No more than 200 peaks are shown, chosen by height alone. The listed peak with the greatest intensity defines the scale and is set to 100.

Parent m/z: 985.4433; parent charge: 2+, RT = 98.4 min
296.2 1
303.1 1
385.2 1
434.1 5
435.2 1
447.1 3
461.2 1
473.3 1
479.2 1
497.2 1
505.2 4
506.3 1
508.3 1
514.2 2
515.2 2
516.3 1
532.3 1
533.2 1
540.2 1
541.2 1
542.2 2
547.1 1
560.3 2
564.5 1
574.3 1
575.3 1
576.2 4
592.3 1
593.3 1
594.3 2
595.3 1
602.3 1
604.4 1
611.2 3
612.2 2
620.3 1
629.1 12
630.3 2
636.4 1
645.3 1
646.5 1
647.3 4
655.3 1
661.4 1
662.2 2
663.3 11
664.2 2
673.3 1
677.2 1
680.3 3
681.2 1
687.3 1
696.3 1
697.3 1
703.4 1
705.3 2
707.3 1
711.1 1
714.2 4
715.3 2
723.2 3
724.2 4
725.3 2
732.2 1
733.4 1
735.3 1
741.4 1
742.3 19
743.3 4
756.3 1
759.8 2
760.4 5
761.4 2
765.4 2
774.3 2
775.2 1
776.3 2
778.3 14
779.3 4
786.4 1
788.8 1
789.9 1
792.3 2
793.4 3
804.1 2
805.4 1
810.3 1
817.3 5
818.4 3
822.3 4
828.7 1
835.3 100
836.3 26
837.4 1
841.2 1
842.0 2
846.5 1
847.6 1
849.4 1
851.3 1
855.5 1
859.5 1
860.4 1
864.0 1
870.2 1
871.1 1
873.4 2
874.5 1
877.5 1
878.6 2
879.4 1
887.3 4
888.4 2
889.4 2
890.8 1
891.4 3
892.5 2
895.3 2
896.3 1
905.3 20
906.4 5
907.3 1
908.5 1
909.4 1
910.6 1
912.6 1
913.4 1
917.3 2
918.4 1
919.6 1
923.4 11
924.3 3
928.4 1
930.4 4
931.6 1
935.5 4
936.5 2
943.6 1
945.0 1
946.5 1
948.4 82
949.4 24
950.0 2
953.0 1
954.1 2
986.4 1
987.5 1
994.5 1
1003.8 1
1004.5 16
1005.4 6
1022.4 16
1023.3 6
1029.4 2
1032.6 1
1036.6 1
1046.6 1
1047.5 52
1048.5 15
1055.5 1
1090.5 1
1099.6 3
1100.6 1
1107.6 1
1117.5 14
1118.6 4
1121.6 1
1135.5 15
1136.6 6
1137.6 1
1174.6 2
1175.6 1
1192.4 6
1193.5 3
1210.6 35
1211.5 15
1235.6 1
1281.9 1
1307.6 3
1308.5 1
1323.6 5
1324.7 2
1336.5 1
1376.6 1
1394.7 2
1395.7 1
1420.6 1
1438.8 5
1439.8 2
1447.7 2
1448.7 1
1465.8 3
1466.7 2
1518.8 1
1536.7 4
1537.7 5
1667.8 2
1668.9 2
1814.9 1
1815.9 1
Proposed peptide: SLSDEDLYVIGDSAAMFH
Estimated confidence: high
Could also be: none
Mass error: -2.8 ppm
Bonds covered: 11 of 17
Protein match: NADH oxidase (NOxase) (nox, Q601A3)
Residues: 273-290
Species: Mesomycoplasma hyopneumoniae
Cleavage: one end was not made by the enzyme
Peak identities: [(434.1, "y3"), (505.2, "y4"), (576.2, "y5"), (663.3, "y6"), (778.3, "y7"), (835.3, "y8"), (948.4, "y9"), (1047.5, "y10"), (1210.6, "y11"), (1323.6, "y12"), (1438.8, "y13"), (647.3, "b6"), (760.4, "b7"), (923.4, "b8"), (1022.4, "b9"), (1135.5, "b10"), (1307.6, "b12"), (1394.7, "b13"), (1465.8, "b14"), (1536.7, "b15"), (817.3, "y8-18"), (930.4, "y9-18"), (1029.4, "y10-18"), (514.2, "b5-18"), (629.1, "b6-18"), (742.3, "b7-18"), (905.3, "b8-18"), (1004.5, "b9-18"), (1117.5, "b10-18"), (1174.6, "b11-18"), (1447.7, "b14-18"), (435.2, "y3 M+1"), (506.3, "y4 M+1"), (630.3, "b6-18 M+1"), (664.2, "y6 M+1"), (761.4, "b7 M+1"), (779.3, "y7 M+1"), (818.4, "y8-18 M+1"), (836.3, "y8 M+1"), (924.3, "b8 M+1"), (949.4, "y9 M+1"), (1005.4, "b9-18 M+1"), (1023.3, "b9 M+1"), (1048.5, "y10 M+1"), (1118.6, "b10-18 M+1"), (1136.6, "b10 M+1"), (1175.6, "b11-18 M+1"), (1211.5, "y11 M+1"), (1308.5, "b12 M+1"), (1324.7, "y12 M+1"), (1395.7, "b13 M+1"), (1439.8, "y13 M+1"), (1448.7, "b14-18 M+1"), (1466.7, "b14 M+1")]

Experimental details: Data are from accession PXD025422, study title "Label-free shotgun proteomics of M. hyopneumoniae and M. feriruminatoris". The study's record names Mesomycoplasma hyopneumoniae 232 and Mycoplasma feriruminatoris. Conditions of this sample: strain: 232; material: cells; medium: Hayflick medium without glucose with 0.5% sodium pyruvate; time: 48 h growth. Digest: trypsin. These are CID spectra acquired on LTQ Orbitrap Velos. The fragment scans are low resolution (about ±0.5 m/z).